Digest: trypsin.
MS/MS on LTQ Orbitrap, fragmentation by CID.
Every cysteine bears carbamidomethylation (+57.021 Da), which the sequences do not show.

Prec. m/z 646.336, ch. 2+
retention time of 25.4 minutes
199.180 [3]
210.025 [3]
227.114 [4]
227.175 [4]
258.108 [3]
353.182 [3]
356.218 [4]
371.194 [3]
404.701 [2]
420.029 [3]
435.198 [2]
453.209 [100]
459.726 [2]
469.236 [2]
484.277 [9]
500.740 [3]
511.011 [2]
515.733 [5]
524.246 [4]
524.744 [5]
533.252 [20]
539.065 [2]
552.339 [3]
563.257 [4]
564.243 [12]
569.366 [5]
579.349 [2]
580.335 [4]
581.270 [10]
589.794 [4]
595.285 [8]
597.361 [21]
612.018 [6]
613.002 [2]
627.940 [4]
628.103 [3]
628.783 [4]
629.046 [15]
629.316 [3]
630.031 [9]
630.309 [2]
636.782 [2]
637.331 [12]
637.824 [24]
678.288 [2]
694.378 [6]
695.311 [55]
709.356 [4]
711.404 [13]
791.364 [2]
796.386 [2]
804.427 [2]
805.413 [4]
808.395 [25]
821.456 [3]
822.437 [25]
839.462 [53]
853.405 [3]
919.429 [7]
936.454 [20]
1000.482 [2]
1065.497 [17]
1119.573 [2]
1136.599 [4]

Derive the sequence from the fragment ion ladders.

A precursor at m/z 646.336 with charge 2+ means a neutral mass of 1290.657 Da.

y series from the C-terminal end, starting value H2O + H+ (19.018):
y2 227.114: +208.096 = tentatively A + H, order unknown
y4 453.209: +226.095 = tentatively E + P, order unknown
y5 581.270: +128.061 = Q
y6 695.311: +114.041 = N
y7 808.395: +113.084 = L/I
y8 936.454: +128.059 = Q
y9 1065.497: +129.043 = E
MH+ exceeds the last y ion by 226.17, corresponding to a gap consistent with L/I + L/I

Take a proton (1.007) as the start and read the b series from the N-terminus:
b2 227.175: +226.168 = a gap consistent with L/I + L/I
b3 356.218: +129.043 = E
b4 484.277: +128.059 = Q
b5 597.361: +113.084 = L/I
b6 711.404: +114.043 = N
b7 839.462: +128.058 = Q
b ion 1136.599: +297.137 = a gap that this step does not resolve
Going from the last b ion to the whole peptide (MH+ minus water): 137.06 = H

Between the cleavages of b 1136.599 and y 227.114, by the precursor mass: 71.04 = A

Partial sequence: (226.168 Da)EQLNQ(226.095 Da)AH. Mass does not tell L from I, so L stands for either.

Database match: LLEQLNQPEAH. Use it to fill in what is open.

- LL: calculated 226.168, observed 226.168
- PE: calculated 226.095, observed 226.095
Calculated mass 1290.657 Da; observed 1290.657 Da.

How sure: secure, 99%
Explained peaks: 199.180 is a(2), 227.114 is y(2), 227.175 is b(2), 258.108 is EQ internal, 353.182 is LEQ-H2O internal, 356.218 is b(3), 371.194 is LEQ internal, 404.701 is y(7)^2+, 435.198 is y(4)-H2O, 453.209 is y(4), 459.726 is y(8)-H2O^2+, 484.277 is b(4), 524.246 is y(9)-H2O^2+, 524.744 is y(9)-NH3^2+, 533.252 is y(9)^2+, 563.257 is y(5)-H2O, 564.243 is y(5)-NH3, 569.366 is a(5), 579.349 is b(5)-H2O, 580.335 is b(5)-NH3, 581.270 is y(5), 589.794 is y(10)^2+, 597.361 is b(5), 637.331 is prec-H2O^2+, 637.824 is prec-NH3^2+, 678.288 is y(6)-NH3, 694.378 is b(6)-NH3, 695.311 is y(6), 711.404 is b(6), 791.364 is y(7)-NH3, 808.395 is y(7), 821.456 is b(7)-H2O, 822.437 is b(7)-NH3, 839.462 is b(7), 919.429 is y(8)-NH3, 936.454 is y(8), 1065.497 is y(9), 1119.573 is b(10)-NH3, 1136.599 is b(10)